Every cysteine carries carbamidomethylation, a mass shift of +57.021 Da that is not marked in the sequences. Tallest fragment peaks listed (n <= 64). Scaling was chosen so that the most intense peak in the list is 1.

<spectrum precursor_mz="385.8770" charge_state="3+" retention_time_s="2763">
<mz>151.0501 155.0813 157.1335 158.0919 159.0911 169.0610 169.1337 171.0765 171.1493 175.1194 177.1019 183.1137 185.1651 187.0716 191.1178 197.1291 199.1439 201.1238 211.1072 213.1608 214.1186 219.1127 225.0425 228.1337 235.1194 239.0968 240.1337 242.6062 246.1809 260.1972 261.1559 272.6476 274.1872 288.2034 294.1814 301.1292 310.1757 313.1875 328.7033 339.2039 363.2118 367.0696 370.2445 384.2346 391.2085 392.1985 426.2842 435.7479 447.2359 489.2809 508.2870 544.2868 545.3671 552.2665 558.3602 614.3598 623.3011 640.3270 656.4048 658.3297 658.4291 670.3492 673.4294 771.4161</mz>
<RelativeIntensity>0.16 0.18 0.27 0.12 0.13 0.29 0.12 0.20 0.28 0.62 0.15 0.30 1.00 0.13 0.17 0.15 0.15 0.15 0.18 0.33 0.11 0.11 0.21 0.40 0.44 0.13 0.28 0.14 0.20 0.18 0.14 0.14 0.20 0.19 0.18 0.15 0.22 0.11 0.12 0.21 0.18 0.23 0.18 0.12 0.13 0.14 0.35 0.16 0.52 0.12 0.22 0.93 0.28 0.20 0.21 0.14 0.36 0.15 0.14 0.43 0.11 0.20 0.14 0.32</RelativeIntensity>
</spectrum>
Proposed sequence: EGVVLNPHYK (confidence 0.99)
Elemental formula: C53H82N14O15; Monoisotopic mass: 1154.6084 Da; Mass error: +0.7 ppm; Explained intensity: 21%; Bond coverage: 7 of 9; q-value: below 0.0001; Protein: Hydrogenase regulation HoxX (hoxX, O67224); Location: 408-417; Species: Aquifex aeolicus; Measured neutral mass: 1154.609 Da; Order not fixed by the main ion series: E1-G2, Y9-K10
Fragment assignments: {"b2-H2O+": 169.0610, "b2+": 187.0716, "y4++": 272.6476, "y2+": 310.1757, "y7++": 435.7479, "y3+": 447.2359, "y4+": 544.2868, "y5+": 658.3297, "y6+": 771.4161}

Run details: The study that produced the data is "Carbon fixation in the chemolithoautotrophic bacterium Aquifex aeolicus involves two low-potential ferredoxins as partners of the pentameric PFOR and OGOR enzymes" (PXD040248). The analysed material came from Aquifex aeolicus. Sample details: strain: VF5; material: cells; medium: SME mineral medium with thiosulfate under H2/CO2; time: late exponential phase; extract: total protein extract (5% SDS), S-Trap digestion. Digestion was done with trypsin. Instrument used: Q Exactive. Fragmentation used: HCD.